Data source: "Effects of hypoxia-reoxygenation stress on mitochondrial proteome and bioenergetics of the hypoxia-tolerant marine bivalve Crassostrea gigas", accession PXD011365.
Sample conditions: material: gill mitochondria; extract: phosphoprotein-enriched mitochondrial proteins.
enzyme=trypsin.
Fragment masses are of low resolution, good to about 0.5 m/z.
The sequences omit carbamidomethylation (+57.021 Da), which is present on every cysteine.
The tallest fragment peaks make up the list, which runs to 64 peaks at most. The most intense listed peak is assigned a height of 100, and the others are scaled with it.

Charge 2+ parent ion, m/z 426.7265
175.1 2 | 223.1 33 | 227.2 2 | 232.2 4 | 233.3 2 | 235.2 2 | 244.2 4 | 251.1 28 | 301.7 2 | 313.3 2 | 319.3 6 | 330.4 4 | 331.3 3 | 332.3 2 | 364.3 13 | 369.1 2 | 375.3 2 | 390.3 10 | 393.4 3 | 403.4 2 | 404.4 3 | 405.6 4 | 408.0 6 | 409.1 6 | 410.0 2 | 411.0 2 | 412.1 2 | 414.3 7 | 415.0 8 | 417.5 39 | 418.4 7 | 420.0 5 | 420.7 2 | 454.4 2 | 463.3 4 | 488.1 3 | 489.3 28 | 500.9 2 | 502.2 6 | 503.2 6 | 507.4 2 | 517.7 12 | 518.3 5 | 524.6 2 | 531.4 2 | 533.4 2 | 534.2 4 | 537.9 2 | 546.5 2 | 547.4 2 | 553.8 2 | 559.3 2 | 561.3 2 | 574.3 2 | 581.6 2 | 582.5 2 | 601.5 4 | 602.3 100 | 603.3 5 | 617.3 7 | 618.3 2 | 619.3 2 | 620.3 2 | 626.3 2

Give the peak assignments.
y3: 319.3
y4: 390.3
y5: 489.3
y6: 602.3
b2: 251.1
b3: 364.3
b4: 463.3
b5: 534.2
y2-H2O: 244.2
a2: 223.1
parent-H2O++: 417.5
y6 isotope: 603.3

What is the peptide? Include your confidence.
1) SYIVAGDK (confident, 98%)

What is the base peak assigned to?
You are looking at y6 at m/z 602.3, which corresponds to the last 6 residues (IVAGDK), charge 1+.